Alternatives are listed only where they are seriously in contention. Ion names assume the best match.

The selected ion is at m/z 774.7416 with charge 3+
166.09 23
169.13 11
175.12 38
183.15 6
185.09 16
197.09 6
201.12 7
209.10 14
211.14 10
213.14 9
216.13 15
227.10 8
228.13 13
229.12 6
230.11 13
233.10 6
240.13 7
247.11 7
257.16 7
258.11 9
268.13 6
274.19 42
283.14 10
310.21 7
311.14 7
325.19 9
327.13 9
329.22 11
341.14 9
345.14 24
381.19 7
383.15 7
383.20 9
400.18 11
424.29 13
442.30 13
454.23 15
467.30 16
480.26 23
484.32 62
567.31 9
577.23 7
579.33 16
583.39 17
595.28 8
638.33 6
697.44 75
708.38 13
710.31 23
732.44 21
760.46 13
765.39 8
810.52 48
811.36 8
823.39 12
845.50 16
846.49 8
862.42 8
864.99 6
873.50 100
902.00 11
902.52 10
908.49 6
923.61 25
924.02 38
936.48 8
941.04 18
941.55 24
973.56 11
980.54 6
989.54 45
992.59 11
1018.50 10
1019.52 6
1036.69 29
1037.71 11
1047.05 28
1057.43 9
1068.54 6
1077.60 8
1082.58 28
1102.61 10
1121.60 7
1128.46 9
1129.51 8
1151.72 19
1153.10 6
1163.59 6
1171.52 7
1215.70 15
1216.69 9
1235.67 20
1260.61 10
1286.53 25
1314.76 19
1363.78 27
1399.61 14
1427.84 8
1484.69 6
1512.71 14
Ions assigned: y1 at 175.12, y2 at 274.19, y4 at 484.32, y5 at 583.39, y6 at 697.44, y7 at 810.52, y8 at 923.61, y9 at 1036.69, y10 at 1151.72, y12 at 1363.78, y13^2+ at 760.46, y15^2+ at 873.50, y16^2+ at 924.02, y17^2+ at 989.54, y18^2+ at 1047.05, y19^2+ at 1082.58, b3 at 230.11, b4 at 345.14, b6 at 577.23, b12 at 1286.53, b13 at 1399.61, b14 at 1512.71, y2-NH3 at 257.16, y4-NH3 at 467.30, y15-NH3^2+ at 864.99, y17-H2O^2+ at 980.54, b4-H2O at 327.13, a14 at 1484.69, internal PL-CO at 183.15, internal DI-CO at 201.12, internal PL at 211.14, internal PE at 227.10, internal IN at 228.13, internal DI at 229.12, internal MT at 233.10, internal AAD at 258.11, internal VPL at 310.21, internal PER at 383.20, internal PERP at 480.26, internal PERPD at 595.28, internal PERPDD at 710.31
Sequence: SAADMTPERPDDILINVPLVR - 99%
Modified residues: none | Formula: C100H168N28O33S | Error: -0.8 ppm | Protein match: Myosin motor domain-containing protein (DPMN_000729, A0A9D4MHX9) | Protein positions: 1369-1389 | Organism: Dreissena polymorpha | Precursor neutral mass: 2321.203 Da | Order taken from the database: S1-A2, P7-E8, P10-D11, P18-L19

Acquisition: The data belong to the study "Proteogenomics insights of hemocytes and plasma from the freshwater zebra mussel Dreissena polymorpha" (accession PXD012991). Taxon: Dreissena polymorpha. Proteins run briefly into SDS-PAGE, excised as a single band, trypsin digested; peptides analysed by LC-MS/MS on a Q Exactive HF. Peptides were produced with trypsin as the protease.